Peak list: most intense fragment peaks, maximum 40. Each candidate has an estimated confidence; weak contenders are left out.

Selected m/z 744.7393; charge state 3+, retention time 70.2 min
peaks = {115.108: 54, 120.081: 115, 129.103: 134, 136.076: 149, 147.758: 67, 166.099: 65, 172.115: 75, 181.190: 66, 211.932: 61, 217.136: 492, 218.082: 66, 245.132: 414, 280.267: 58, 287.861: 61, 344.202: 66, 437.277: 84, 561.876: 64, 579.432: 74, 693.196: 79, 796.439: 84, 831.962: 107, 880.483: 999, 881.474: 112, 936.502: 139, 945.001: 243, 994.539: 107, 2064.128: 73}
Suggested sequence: MLVEPAC(cam)GAALAAIYSGLLRR
Estimated confidence: 90%
Next best: none
Formula: C98H166N28O27S2; Monoisotopic mass: 2231.1919 Da; Explained intensity: 68%; Cleavages seen: 5 of 20; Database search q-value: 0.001; From protein: Serine dehydratase-like (SDSL, Q96GA7); Stretches of unproven order: M1-L2, C7-R21
Peak assignments: 136.076 Imm-Y | 217.136 a2 | 245.132 b2 | 344.202 b3 | 796.439 y15^2 | 831.962 y16^2 | 880.483 y17^2 | 936.502 y18-NH3^2 | 945.001 y18^2 | 994.539 y19^2

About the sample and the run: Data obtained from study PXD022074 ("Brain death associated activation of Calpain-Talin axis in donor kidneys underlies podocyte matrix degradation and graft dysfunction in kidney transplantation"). Material from Homo sapiens was analysed. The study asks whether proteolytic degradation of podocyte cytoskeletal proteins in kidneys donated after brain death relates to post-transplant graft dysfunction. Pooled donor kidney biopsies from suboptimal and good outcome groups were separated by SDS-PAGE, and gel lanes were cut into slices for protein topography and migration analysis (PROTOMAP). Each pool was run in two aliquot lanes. Conditions of this sample: run type: fraction series; material: kidney cortex biopsy, pooled; fraction: gel slice 16. The peptides come from proteins digested with trypsin. The peptides were measured on Q Exactive HF.